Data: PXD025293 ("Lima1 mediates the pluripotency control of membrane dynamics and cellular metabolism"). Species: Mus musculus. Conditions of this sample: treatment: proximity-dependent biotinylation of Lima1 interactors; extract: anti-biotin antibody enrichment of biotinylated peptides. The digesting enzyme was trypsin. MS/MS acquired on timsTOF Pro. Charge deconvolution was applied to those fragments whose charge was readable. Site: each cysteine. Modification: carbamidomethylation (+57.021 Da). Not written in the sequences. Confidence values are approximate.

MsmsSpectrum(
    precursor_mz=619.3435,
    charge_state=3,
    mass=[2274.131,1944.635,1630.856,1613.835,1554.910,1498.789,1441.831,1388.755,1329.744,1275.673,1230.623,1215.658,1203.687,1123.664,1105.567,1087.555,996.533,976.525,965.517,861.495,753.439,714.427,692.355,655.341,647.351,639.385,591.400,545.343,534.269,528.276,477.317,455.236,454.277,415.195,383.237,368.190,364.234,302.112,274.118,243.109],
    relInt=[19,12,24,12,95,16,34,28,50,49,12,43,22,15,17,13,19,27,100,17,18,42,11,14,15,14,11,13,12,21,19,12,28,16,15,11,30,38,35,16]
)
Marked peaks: 545.343 (y(4)), 753.439 (y(6)), 965.517 (y(8)), 1215.658 (y(10)), 1441.831 (y(12)), 1554.910 (y(13)), 302.112 (b(2)), 415.195 (b(3)), 528.276 (b(4)), 274.118 (a(2)), 364.234 (ILH internal), 477.317 (LILH internal), 534.269 (PDAHL internal)
Proposed peptides:
1. DWLILHIPDAHLWVK (confidence 99%)
Calculated monoisotopic mass: 1855.0145 Da
Mass error: -3.1 ppm
Backbone bonds with an ion: 7 of 14
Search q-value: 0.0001
Source protein: Small ribosomal subunit protein mS29 (Dap3, Q9ER88)
Taxon: Mus musculus
Measured neutral mass: 1855.009 Da
Peptide ends: one end was not made by the enzyme